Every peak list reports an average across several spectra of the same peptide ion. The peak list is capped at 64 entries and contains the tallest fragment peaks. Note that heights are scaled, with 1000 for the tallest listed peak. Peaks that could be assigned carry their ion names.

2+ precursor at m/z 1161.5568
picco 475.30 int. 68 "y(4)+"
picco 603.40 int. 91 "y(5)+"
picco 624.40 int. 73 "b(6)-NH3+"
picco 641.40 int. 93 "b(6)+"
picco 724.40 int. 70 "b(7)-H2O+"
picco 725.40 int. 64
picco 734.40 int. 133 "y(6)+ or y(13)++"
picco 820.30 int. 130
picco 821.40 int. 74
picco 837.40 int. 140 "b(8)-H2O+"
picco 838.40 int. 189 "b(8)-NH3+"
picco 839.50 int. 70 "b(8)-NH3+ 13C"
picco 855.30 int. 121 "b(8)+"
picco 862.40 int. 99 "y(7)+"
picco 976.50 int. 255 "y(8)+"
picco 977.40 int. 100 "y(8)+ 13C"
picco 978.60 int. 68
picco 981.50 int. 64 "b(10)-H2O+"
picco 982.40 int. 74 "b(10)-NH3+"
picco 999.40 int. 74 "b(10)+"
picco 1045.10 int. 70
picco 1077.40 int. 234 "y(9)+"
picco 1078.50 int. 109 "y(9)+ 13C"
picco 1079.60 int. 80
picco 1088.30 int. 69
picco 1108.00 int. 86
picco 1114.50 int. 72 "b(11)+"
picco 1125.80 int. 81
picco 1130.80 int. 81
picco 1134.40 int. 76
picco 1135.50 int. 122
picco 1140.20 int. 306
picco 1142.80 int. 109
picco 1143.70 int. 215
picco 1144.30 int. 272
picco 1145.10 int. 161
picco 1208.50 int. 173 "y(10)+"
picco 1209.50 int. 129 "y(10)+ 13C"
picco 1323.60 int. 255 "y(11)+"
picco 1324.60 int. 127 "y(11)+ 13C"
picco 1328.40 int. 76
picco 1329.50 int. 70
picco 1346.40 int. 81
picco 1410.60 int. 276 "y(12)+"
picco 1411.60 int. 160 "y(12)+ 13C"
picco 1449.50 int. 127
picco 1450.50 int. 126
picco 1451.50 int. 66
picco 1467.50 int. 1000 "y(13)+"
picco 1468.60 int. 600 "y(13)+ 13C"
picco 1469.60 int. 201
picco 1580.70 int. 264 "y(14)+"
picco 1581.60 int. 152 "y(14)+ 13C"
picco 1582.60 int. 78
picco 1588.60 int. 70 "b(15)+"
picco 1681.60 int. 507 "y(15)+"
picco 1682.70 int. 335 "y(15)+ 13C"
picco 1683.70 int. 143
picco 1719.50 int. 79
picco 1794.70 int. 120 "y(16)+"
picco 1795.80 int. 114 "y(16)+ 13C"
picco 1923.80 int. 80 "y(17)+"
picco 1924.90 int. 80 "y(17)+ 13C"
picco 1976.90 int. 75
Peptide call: GNNIEITLGSDMTNQMQQLSK
Probability correct: 99%
Molecular formula: C94H160N28O36S2
Calculated mass: 2321.0991 Da
Share of listed intensity explained: 67%

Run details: Origin (species): Rattus norvegicus. Fragmented by CID. Low-resolution MS/MS; allow 0.5 m/z on fragment masses.